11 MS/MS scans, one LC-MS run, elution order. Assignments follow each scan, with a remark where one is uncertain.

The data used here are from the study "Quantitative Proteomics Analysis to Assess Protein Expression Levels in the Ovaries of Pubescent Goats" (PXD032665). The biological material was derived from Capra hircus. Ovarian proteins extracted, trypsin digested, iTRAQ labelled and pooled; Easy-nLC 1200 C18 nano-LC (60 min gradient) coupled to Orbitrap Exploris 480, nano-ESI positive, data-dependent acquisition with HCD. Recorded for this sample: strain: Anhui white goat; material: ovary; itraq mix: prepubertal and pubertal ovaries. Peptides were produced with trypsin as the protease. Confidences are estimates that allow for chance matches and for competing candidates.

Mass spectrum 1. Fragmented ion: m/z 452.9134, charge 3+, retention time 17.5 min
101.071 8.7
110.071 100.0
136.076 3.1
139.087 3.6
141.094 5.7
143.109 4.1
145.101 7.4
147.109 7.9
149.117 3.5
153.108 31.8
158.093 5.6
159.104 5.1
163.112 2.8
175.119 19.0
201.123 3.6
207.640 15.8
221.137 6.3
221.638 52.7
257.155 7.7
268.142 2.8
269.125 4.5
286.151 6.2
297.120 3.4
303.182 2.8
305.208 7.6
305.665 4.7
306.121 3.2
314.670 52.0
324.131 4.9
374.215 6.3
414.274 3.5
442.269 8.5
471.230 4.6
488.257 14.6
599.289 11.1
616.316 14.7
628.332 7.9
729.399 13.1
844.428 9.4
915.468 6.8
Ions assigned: 175.119 y1 +R | 303.182 y2 +Q | 374.215 y3 +A | 488.257 y4 +N | 616.316 y5 +Q | 729.399 y6 +L | 844.428 y7 +D | 915.468 y8 +A | 442.269 b1 +[+304.2054]-H | 221.638 b1²⁺ | 257.155 b2²⁺ +A | 628.332 b3 +D | 314.670 b3²⁺ | 158.093 y1-NH3 | 286.151 y2-NH3 | 471.230 y4-NH3 | 599.289 y5-NH3 | 305.665 b3-H2O²⁺ | 414.274 a1 | 101.071 imm(Q) | 110.071 imm(H)
Rank 1: [+304.2054]-HADLQNAQR [near certain, 99%]

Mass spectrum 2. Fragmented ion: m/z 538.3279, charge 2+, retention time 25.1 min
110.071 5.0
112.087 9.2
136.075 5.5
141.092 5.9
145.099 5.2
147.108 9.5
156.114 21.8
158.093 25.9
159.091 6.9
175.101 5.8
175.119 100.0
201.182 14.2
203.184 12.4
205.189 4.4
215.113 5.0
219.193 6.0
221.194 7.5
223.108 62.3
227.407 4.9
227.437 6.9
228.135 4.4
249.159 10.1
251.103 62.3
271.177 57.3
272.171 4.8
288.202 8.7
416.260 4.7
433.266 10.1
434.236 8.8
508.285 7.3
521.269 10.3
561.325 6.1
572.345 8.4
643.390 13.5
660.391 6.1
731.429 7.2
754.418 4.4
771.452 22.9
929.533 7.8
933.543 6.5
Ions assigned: 175.119 y1 +R | 416.260 y4 +AIG | 572.345 y6 +GV | 643.390 y7 +A | 433.266 b1 +[+304.2054]-Q | 561.325 b3 +AG | 660.391 b4 +V | 731.429 b5 +A | 158.093 y1-NH3 | 215.113 y2-NH3 | 112.087 imm(R-NH3)
Rank 1: [+304.2054]-QAGVAIGR [near certain, 99%]

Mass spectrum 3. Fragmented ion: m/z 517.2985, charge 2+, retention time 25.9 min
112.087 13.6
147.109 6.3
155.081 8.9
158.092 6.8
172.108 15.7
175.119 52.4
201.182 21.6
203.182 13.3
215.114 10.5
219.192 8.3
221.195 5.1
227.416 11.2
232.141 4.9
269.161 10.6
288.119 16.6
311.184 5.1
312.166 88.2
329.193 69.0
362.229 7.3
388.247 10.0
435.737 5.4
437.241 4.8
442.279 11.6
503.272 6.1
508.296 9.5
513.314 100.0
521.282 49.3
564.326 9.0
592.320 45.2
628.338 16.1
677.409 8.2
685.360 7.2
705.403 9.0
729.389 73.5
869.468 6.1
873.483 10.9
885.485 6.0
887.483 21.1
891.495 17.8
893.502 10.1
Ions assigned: 175.119 y1 +R | 232.141 y2 +G | 329.193 y3 +P | 442.279 y4 +I | 513.314 y5 +A | 628.338 y6 +D | 521.282 b2 +[+304.2054]-TD | 592.320 b3 +A | 705.403 b4 +I | 158.092 y1-NH3 | 215.114 y2-NH3 | 311.184 y3-H2O | 312.166 y3-NH3 | 503.272 b2-H2O | 564.326 a3 | 677.409 a4 | 508.296 p-H2O²⁺ | 155.081 PG internal | 112.087 imm(R-NH3)
Rank 1: [+304.2054]-TDAIPGR [near certain, 99%]

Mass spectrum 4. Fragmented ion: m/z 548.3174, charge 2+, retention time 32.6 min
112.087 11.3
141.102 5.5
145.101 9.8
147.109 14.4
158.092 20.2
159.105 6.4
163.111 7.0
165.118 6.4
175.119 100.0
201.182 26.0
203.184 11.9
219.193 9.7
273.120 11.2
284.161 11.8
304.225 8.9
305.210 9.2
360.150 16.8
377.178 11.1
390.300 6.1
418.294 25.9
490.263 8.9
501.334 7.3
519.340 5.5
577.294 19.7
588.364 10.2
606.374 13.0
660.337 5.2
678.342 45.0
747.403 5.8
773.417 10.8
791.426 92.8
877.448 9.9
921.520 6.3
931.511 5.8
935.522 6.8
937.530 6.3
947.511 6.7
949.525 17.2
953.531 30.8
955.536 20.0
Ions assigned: 175.119 y1 +R | 377.178 y3 +SD | 490.263 y4 +L | 577.294 y5 +S | 678.342 y6 +T | 418.294 b1 +[+304.2054]-L | 519.340 b2 +T | 606.374 b3 +S | 921.520 b6 +LSD | 158.092 y1-NH3 | 273.120 y2-NH3 | 360.150 y3-NH3 | 660.337 y6-H2O | 501.334 b2-H2O | 588.364 b3-H2O | 390.300 a1 | 112.087 imm(R-NH3)
Rank 1: [+304.2054]-LTSLSDR [near certain, 99%]

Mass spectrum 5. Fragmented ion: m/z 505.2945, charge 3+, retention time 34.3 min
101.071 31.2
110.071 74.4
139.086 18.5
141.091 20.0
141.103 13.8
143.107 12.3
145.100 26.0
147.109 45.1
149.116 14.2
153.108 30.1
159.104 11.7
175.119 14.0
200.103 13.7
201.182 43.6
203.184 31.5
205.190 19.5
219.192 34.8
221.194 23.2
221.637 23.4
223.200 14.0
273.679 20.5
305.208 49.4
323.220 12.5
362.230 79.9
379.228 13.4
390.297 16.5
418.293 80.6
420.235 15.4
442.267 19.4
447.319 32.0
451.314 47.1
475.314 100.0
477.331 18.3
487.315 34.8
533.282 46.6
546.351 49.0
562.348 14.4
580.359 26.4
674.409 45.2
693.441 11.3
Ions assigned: 451.314 y1 +K[+304.2054] | 580.359 y2 +E | 693.441 y3 +L | 362.230 b1 +[+304.2054]-G | 475.314 b2 +I | 546.351 b3 +A | 674.409 b4 +Q | 562.348 y2-H2O | 447.319 a2 | 101.071 imm(Q) | 305.208 cleaved tag
Rank 1: [+304.2054]-GIAQM[+15.9949]LEK[+304.2054] [very likely, 90%]

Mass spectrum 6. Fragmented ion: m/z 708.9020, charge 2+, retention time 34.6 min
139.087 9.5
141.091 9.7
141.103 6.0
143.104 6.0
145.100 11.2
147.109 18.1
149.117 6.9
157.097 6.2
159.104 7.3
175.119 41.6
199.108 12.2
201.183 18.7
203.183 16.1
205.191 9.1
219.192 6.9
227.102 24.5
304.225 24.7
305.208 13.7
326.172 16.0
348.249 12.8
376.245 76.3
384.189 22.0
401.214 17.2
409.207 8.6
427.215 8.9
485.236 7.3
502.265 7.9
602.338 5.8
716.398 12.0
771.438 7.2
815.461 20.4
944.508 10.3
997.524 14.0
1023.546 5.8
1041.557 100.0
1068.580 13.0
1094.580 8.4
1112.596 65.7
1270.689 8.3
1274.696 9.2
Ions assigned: 175.119 y1 +R | 401.214 y3 +PE | 502.265 y4 +T | 716.398 y6 +TL | 815.461 y7 +V | 944.508 y8 +E | 1041.557 y9 +P | 376.245 b1 +[+304.2054]-A | 602.338 b3 +PE | 384.189 y3-NH3 | 485.236 y4-NH3 | 1023.546 y9-H2O | 348.249 a1 | 199.108 TP internal | 227.102 PE internal | 326.172 PEV internal | 427.215 PEVT internal
Rank 1: [+304.2054]-APEVTLTPER [near certain, 99%]

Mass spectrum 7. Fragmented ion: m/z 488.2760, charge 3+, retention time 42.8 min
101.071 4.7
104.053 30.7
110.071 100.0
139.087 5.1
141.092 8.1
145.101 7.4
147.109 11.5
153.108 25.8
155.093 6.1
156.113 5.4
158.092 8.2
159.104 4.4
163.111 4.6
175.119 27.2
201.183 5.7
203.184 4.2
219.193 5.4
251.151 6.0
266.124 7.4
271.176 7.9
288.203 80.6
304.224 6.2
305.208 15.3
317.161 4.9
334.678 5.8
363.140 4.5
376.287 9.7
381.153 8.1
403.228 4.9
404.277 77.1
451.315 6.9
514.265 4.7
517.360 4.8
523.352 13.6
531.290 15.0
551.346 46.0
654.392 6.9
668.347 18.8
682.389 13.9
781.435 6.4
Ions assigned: 175.119 y1 +R | 288.203 y2 +L | 403.228 y3 +D | 531.290 y4 +Q | 668.347 y5 +H | 334.678 y5²⁺ | 781.435 y6 +L | 404.277 b1 +[+304.2054]-V | 551.346 b2 +F | 682.389 b3 +M | 158.092 y1-NH3 | 271.176 y2-NH3 | 514.265 y4-NH3 | 376.287 a1 | 523.352 a2 | 654.392 a3 | 251.151 LH internal | 266.124 HQ internal | 381.153 HQD internal | 101.071 imm(Q) | 104.053 imm(M) | 110.071 imm(H)
Rank 1: [+304.2054]-VFMLHQDLR [near certain, 99%]

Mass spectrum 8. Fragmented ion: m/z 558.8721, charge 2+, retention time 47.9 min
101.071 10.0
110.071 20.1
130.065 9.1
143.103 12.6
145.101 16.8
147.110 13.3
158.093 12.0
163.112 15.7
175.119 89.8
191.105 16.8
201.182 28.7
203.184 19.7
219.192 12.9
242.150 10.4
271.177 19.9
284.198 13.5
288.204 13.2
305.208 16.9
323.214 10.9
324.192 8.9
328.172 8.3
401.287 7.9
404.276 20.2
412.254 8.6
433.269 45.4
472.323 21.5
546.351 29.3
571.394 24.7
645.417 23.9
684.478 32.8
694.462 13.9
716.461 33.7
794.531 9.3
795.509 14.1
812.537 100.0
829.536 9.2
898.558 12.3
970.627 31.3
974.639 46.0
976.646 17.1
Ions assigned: 175.119 y1 +R | 288.204 y2 +L | 401.287 y3 +L | 472.323 y4 +A | 571.394 y5 +V | 684.478 y6 +L | 433.269 b1 +[+304.2054]-Q | 546.351 b2 +L | 645.417 b3 +V | 716.461 b4 +A | 829.536 b5 +L | 158.093 y1-NH3 | 271.177 y2-NH3 | 284.198 LVA internal | 101.071 imm(Q)
Rank 1: [+304.2054]-QLVALLR [likely, 65%] or [+304.2054]-QLVALIR [long shot, 35%]
The sequence fits with Ile and with Leu.

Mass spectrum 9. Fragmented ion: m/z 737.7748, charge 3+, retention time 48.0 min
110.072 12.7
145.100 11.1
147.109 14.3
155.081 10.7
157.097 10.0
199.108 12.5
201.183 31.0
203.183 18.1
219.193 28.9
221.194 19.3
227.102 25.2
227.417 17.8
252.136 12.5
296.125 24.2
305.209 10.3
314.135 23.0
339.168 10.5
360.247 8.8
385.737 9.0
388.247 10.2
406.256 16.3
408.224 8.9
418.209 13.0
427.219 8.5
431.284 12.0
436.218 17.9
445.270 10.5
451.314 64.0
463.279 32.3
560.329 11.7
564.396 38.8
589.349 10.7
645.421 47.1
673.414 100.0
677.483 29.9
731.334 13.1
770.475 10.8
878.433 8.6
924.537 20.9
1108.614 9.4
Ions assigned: 451.314 y1 +K[+304.2054] | 564.396 y2 +I | 677.483 y3 +I | 406.256 b1 +[+304.2054]-T | 463.279 b2 +G | 560.329 b3 +P | 673.414 b4 +L | 770.475 b5 +P | 924.537 b7 +PG | 1108.614 b9 +PS | 445.270 b2-H2O | 645.421 a4 | 155.081 GP internal | 227.102 PE internal | 436.218 PPGPS internal | 305.209 cleaved tag
Rank 1: [+304.2054]-TGPLPPGPSPESIIIK[+304.2054] [near certain, 99%]

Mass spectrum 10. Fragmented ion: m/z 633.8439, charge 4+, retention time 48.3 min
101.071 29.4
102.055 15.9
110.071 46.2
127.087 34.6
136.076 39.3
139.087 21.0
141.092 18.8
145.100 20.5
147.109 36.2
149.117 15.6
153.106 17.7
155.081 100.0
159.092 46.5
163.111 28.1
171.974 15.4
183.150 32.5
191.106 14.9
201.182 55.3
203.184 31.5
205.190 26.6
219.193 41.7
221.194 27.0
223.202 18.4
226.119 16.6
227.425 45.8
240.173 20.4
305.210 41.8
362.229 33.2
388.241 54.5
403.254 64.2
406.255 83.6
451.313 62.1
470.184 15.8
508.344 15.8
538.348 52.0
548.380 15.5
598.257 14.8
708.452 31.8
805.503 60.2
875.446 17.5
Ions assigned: 451.313 y1 +K[+304.2054] | 538.348 y2 +S | 708.452 y4 +GL | 805.503 y5 +P | 403.254 y5²⁺ | 406.255 b1 +[+304.2054]-T | 875.446 b5 | 470.184 PQED internal | 101.071 imm(Q) | 102.055 imm(E) | 159.092 imm(W) | 305.210 cleaved tag
Rank 1: [+304.2054]-TPQEDQWDGVGPIPGLSK[+304.2054] [very likely, 90%]

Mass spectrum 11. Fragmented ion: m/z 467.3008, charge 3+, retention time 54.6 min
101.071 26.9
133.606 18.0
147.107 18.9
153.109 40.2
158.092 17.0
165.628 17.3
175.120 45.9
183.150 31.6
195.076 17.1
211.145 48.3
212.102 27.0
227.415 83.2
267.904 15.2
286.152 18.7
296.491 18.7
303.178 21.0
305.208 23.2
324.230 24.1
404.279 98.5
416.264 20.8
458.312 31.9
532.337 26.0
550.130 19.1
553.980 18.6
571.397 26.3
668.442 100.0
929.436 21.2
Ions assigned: 175.120 y1 +R | 458.312 y4 +LLG | 571.397 y5 +L | 668.442 y6 +P | 404.279 b1 +[+304.2054]-V | 532.337 b2 +Q | 158.092 y1-NH3 | 324.230 LPL internal | 101.071 imm(Q)
Rank 1: [+304.2054]-VQSLPLLLGR [near certain, 99%]